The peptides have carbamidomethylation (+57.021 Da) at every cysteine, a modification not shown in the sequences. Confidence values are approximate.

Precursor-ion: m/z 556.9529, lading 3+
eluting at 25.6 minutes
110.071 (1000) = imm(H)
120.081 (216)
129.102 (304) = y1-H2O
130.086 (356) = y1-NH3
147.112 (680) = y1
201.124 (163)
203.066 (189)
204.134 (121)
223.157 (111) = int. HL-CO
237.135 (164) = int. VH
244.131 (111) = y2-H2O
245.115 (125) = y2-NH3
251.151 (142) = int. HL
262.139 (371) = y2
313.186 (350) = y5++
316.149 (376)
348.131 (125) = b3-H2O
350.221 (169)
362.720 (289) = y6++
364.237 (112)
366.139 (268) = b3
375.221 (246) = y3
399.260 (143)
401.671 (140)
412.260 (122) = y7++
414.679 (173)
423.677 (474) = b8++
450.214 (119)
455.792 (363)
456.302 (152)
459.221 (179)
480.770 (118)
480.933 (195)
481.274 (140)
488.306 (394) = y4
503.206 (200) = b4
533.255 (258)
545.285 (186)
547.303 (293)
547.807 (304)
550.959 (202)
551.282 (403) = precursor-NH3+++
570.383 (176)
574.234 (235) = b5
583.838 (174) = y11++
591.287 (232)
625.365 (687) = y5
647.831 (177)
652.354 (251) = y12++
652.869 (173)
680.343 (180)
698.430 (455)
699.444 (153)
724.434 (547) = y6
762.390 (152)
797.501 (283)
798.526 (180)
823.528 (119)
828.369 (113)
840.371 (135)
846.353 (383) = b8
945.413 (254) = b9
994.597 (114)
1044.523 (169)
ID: [Acetyl]-ADHHATNGVVHLIDK (confidence 0.99)
Modifications: acetylation on the N-terminus
Error: -0.7 ppm
Explained intensity: 55%
Organism: Homo sapiens
Observed mass: 1667.837 Da

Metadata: Taxon: Homo sapiens. Protein digestion was performed with trypsin. MS2 fragmentation method: HCD.